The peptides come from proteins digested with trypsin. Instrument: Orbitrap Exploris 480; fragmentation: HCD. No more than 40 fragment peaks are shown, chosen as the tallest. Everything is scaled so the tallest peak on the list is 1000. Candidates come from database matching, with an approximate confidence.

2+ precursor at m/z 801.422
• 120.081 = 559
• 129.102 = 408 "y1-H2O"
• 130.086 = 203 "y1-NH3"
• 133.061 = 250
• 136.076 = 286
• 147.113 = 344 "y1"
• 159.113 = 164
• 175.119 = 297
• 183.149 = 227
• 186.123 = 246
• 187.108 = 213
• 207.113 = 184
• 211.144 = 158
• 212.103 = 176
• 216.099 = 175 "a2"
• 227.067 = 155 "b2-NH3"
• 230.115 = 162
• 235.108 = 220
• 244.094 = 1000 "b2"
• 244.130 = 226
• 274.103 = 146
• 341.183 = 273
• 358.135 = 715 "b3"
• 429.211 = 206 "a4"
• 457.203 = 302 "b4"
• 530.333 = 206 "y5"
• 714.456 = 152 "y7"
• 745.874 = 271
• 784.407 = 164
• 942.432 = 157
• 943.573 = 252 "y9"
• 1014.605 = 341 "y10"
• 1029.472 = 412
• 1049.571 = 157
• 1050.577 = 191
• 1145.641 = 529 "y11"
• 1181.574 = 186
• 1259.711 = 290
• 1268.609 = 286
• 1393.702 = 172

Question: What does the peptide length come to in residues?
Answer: The peptide is 15 residues long.

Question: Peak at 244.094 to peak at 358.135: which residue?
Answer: Subtraction gives 114.041, which matches the residue mass of asparagine (N) (114.043).

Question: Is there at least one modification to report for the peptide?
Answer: Nope.

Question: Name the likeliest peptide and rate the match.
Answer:
* DQNVMATQAIANVVK - near certain